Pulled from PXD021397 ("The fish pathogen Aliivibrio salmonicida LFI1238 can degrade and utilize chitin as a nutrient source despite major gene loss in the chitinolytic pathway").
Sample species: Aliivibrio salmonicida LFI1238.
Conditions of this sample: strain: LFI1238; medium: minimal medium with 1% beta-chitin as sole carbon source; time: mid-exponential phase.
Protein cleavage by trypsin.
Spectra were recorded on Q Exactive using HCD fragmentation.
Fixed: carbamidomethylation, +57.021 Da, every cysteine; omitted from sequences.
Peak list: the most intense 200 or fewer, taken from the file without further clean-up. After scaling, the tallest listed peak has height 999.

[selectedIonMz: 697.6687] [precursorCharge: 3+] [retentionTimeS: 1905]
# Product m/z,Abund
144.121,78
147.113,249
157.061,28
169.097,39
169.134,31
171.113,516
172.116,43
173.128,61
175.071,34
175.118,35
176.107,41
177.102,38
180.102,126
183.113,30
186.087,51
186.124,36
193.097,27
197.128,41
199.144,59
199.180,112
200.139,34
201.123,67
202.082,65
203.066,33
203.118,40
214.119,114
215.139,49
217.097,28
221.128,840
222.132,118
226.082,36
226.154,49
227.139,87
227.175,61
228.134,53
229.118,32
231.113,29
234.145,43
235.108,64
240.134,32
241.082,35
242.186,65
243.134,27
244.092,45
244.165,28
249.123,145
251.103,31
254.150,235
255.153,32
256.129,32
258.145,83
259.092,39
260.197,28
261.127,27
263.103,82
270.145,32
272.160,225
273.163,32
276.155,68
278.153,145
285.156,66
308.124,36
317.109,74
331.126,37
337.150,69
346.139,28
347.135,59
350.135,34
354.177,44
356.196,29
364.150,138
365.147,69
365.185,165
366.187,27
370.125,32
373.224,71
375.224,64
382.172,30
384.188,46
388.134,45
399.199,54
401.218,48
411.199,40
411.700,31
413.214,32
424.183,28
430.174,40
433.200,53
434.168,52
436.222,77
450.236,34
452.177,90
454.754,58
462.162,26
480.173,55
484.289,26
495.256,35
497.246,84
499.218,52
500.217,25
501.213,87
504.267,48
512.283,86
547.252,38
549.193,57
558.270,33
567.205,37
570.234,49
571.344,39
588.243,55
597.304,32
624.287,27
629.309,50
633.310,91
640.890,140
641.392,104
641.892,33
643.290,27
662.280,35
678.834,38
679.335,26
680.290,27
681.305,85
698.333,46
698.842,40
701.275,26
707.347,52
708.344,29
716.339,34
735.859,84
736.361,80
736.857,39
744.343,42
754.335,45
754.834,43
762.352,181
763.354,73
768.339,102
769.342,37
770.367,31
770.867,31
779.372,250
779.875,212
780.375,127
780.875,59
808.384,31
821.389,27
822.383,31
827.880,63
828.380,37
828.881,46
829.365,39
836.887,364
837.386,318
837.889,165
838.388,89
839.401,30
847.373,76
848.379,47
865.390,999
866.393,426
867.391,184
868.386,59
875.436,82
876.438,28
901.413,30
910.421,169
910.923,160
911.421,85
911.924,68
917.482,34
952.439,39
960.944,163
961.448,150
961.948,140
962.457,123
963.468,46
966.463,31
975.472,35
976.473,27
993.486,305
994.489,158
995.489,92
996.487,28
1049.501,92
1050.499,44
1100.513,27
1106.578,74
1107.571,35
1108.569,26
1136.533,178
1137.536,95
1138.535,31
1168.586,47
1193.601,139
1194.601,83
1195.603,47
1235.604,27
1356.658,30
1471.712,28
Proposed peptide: GITFDSGGYSIKPSGGMASMK 0.99
Modifications: none
Monoisotopic mass: 2089.9813 Da
Precursor error: +1.4 ppm
Explained intensity: 66%
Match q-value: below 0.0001
Protein match: Peptidase B (Aminopeptidase B) (pepB, B6EGY2)
Residues: 197-217
Taxon: Aliivibrio salmonicida
Precursor neutral mass: 2089.984 Da
Identified fragments:
147.113  y1
171.113  b2
172.116  b2 isotope
173.128  internal-SI-CO
175.071  internal-DS-CO
183.113  internal-SI-H2O
197.128  internal-IT-H2O
201.123  internal-SI
202.082  internal-SGG
203.066  internal-DS
215.139  internal-IT
221.128  internal-TF-CO
222.132  internal-TF-CO isotope
226.154  internal-KP
231.113  internal-TF-H2O
235.108  internal-FD-CO
242.186  internal-IK
244.165  a3
249.123  internal-TF
251.103  internal-YS
254.150  b3-H2O
255.153  b3-H2O isotope
261.127  y2-NH3
263.103  internal-FD
272.160  b3
273.163  b3 isotope
278.153  y2
308.124  internal-GYS
317.109  internal-DSGG
346.139  internal-TFD-H2O
350.135  internal-FDS
364.150  internal-TFD
365.147  internal-SGGY
365.185  y3
366.187  y3 isotope
401.218  b4-H2O
430.174  internal-PSGGM
433.200  y9++
436.222  y4
497.246  y10++
501.213  internal-PSGGMA
597.304  y12++
624.287  y6
678.834  y13++
679.335  y13++ isotope
681.305  y7
707.347  y14++
735.859  y15++
736.361  y15++ isotope
736.857  y15++ 2nd isotope
768.339  y8
769.342  y8 isotope
770.367  y16-H2O++
770.867  y16-H2O++ isotope
779.372  y16++
779.875  y16++ isotope
780.375  y16++ 2nd isotope
780.875  y16++ 3rd isotope
827.880  y17-H2O++
828.380  y17-H2O++ isotope
828.881  y17-H2O++ 2nd isotope
836.887  y17++
837.386  y17++ isotope
837.889  y17++ 2nd isotope
838.388  y17++ 3rd isotope
847.373  y9-H2O
848.379  y9-H2O isotope
865.390  y9
866.393  y9 isotope
867.391  y9 2nd isotope
868.386  y9 3rd isotope
901.413  y18-H2O++
910.421  y18++
910.923  y18++ isotope
911.421  y18++ 2nd isotope
911.924  y18++ 3rd isotope
952.439  y19-NH3++
960.944  y19++
961.448  y19++ isotope
961.948  y19++ 2nd isotope
962.457  y19++ 3rd isotope
975.472  y10-H2O
976.473  y10-H2O isotope
993.486  y10
994.489  y10 isotope
995.489  y10 2nd isotope
996.487  y10 3rd isotope
1106.578  y11
1193.601  y12
1194.601  y12 isotope
1195.603  y12 2nd isotope
1356.658  y13